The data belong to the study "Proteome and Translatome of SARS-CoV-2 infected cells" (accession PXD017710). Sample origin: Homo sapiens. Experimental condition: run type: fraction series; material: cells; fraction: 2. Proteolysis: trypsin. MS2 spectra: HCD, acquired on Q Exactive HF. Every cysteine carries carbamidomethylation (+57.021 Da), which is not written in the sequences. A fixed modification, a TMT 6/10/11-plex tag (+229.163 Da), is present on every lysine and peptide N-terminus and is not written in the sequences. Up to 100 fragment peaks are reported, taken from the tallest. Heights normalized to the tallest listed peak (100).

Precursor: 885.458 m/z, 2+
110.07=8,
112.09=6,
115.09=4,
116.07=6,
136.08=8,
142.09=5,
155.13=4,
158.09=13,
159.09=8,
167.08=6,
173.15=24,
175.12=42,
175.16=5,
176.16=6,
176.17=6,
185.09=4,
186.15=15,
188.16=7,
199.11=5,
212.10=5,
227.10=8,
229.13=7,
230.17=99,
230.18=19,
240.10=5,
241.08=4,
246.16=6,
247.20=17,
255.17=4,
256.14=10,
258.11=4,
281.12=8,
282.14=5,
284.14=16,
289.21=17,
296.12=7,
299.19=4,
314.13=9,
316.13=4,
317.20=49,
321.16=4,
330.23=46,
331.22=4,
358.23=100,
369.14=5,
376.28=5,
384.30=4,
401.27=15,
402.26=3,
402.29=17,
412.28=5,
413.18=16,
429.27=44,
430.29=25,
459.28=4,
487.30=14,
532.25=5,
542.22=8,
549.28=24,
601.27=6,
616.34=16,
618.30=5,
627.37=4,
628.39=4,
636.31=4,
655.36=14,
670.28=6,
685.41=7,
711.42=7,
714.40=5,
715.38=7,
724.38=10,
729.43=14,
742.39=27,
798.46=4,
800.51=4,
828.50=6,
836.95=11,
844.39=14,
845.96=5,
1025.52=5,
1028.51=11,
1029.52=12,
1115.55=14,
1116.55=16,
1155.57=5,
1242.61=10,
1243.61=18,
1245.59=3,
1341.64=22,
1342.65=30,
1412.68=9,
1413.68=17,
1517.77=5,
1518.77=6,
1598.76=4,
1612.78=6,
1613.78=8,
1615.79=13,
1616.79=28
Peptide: QAPESPWEEQLAR [high]
PTMs: only the fixed ones
Monoisotopic mass: 1768.8947 Da
Intensity explained: 51%
Bond coverage: 9 of 12
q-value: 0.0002
Protein's organism: Homo sapiens
Measured neutral mass: 1768.901 Da
Annotation: {"112.09": "imm(R-NH3)", "158.09": "y1-NH3", "159.09": "imm(W)", "175.12": "y1", "229.13": "y2-NH3", "230.17": "tag ion", "246.16": "y2", "296.12": "int PES-H2O", "314.13": "int PES", "330.23": "a1", "358.23": "b1", "401.27": "a2", "413.18": "int PWE", "429.27": "b2", "487.30": "y4", "542.22": "int PWEE", "616.34": "y5", "627.37": "a4", "655.36": "b4", "670.28": "int PWEEQ", "714.40": "a5", "724.38": "b5-H2O", "742.39": "b5", "1025.52": "b7", "1028.51": "y8", "1029.52": "y8 isotope", "1115.55": "y9", "1116.55": "y9 isotope", "1341.64": "y11", "1342.65": "y11 isotope", "1412.68": "y12"}